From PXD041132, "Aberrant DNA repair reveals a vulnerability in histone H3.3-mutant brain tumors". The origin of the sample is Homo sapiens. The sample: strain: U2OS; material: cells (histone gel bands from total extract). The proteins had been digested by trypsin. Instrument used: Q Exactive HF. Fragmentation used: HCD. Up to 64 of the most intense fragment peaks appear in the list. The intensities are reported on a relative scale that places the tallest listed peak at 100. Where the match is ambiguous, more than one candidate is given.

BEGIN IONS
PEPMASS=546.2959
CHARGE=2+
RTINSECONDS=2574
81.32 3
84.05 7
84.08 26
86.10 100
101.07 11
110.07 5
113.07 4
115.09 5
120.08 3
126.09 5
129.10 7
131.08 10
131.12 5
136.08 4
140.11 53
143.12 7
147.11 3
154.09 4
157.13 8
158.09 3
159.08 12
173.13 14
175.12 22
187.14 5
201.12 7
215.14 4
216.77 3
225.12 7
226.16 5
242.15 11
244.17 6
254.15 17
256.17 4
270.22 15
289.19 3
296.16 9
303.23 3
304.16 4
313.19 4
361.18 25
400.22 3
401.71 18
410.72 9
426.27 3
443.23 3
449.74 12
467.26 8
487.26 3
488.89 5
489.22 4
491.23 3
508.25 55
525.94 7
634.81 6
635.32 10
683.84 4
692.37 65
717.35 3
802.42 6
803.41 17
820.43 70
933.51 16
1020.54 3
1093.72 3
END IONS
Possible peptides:
#1 ASIQK[+56.0262]FGER	80%
#2 ASLQK[+56.0262]FGER	10%
Neutral mass: 1090.577 Da
Peak annotations, assuming the first:
ion	m/z
immonium E-H2O	84.05
immonium L/I	86.10
immonium Q	101.07
immonium F	120.08
a2	131.08
y1-NH3	158.09
b2	159.08
internal SI-CO	173.13
y1	175.12
internal SI	201.12
internal IQ	242.15
a3	244.17
b3-H2O	254.15
y2	304.16
internal QK[+56.0262]	313.19
y3	361.18
b4	400.22
y6-H2O^2	401.71
y6^2	410.72
internal IQK[+56.0262]	426.27
y7^2	467.26
y4-NH3	491.23
y4	508.25
y5	692.37
y6-H2O	802.42
y6-NH3	803.41
y6	820.43
y7	933.51
y8	1020.54